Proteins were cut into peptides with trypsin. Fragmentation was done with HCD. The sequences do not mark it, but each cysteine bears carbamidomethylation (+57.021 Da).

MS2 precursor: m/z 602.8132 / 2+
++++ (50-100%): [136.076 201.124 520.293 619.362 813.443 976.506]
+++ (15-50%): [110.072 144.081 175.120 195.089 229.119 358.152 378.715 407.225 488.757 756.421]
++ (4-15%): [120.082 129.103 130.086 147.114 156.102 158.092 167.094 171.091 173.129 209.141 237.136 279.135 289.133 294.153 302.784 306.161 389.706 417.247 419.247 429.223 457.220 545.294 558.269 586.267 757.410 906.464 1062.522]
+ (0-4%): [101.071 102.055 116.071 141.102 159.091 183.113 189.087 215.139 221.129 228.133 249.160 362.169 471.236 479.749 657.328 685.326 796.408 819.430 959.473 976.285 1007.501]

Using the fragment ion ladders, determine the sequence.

A neutral mass of 1203.612 Da follows from the precursor at m/z 602.8132 with charge 2+.

The y series is read from the C-terminus and starts from water plus a proton (19.018):
y1 175.120: +156.102 = R
y2 306.161: +131.041 = M
y3 419.247: +113.086 = L/I
y4 520.293: +101.046 = T
y5 619.362: +99.069 = V
y6 756.421: +137.059 = H
y7 813.443: +57.022 = G
y8 976.506: +163.063 = Y
Subtract the last y ion from the whole peptide (MH+): 228.11 = a gap consistent with D + L/I, or E + V, or M + P

Take a proton (1.007) as the start and read the b series from the N-terminus:
b2 229.119: +228.112 = a gap consistent with D + L/I, or E + V, or M + P
b? 586.267: +357.148 = an unread stretch

The steps fix <228.112>YGHVTLMR, where a mass stands for residues that they leave open. Any L could be I.

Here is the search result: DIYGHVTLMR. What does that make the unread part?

228.112: DI, 228.111 by calculation
Its calculated mass is 1203.607 Da, and the precursor gives 1203.612.

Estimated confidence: almost certain, 99%
Matched peaks: {"201.12": "a(2)", "813.44": "y(7)", "619.36": "y(5)", "136.08": "immonium Y", "976.51": "y(8)", "520.29": "y(4)", "378.72": "y(6)^2", "110.07": "immonium H", "175.12": "y(1)", "488.76": "y(8)^2", "407.23": "y(7)^2", "229.12": "b(2)", "756.42": "y(6)", "358.15": "YGH internal", "195.09": "GH internal", "558.27": "a(5)", "237.14": "HV internal", "586.27": "b(5)", "419.25": "y(3)", "209.14": "HV-28 internal", "289.13": "y(2)-17", "167.09": "GH-28 internal", "306.16": "y(2)", "457.22": "YGHV internal", "158.09": "y(1)-17", "545.29": "y(9)^2", "471.24": "IYGH internal", "215.14": "TL internal", "479.75": "y(8)-18^2", "959.47": "y(8)-17"}